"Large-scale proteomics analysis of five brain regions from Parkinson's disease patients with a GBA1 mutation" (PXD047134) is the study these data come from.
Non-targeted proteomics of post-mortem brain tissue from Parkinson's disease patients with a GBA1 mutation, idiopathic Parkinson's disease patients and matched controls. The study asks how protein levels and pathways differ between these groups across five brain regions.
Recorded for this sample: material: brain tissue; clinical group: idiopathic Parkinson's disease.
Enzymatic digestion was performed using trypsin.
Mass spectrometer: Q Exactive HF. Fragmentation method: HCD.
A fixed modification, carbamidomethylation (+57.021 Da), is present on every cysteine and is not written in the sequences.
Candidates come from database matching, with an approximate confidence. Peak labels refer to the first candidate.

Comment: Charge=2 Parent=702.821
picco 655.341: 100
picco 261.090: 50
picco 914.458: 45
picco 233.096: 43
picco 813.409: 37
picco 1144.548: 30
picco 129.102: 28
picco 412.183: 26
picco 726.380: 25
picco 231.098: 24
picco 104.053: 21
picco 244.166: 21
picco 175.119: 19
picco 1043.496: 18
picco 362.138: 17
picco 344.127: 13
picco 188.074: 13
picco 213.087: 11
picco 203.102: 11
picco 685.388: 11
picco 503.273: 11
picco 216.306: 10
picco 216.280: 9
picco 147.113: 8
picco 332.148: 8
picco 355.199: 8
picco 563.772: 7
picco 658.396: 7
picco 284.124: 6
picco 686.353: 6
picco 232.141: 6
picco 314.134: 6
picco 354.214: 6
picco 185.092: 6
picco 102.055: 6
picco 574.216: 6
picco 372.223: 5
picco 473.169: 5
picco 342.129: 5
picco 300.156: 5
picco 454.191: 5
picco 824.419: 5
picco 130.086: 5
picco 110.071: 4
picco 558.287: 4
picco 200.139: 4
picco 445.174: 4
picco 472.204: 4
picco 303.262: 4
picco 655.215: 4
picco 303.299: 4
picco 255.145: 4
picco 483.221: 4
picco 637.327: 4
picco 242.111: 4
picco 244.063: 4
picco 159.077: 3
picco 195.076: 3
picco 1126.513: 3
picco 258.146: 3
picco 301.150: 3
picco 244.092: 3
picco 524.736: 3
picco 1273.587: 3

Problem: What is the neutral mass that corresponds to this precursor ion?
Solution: (m/z − 1.00728) × 2 = 1403.627 Da.

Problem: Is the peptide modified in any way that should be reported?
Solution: No, there is none to report.

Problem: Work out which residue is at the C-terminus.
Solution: Lysine (K).

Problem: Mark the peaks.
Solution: y1 at 147.113; y2 at 244.166; y3 at 372.223; y5 at 558.287; y6 at 655.341; y7 at 726.380; y8 at 813.409; y9 at 914.458; y10 at 1043.496; y11 at 1144.548; y12 at 1273.587; b2 at 261.090; b3 at 362.138; y1-H2O at 129.102; y1-NH3 at 130.086; y3-H2O at 354.214; y3-NH3 at 355.199; y6-H2O at 637.327; y11-H2O++ at 563.772; b3-H2O at 344.127; b4-H2O at 473.169; b5-H2O at 574.216; a2 at 233.096; int(SA) at 159.077; int(ET-CO) at 203.102; int(ET-H2O) at 213.087; int(ET) at 231.098; int(PGE) at 284.124; int(TET-H2O) at 314.134; int(TET) at 332.148; int(PGEQ) at 412.183; immonium E at 102.055; immonium M at 104.053

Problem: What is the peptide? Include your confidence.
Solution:
* METETSAPGEQPK (high, 99%)

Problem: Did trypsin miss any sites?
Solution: None were missed.

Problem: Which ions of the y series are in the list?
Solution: y1, y2, y3, y5, y6, y7, y8, y9, y10, y11 and y12.

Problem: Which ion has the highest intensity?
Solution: The signal at m/z 655.341 corresponds to y6, namely the last 6 residues (PGEQPK), charge 1+.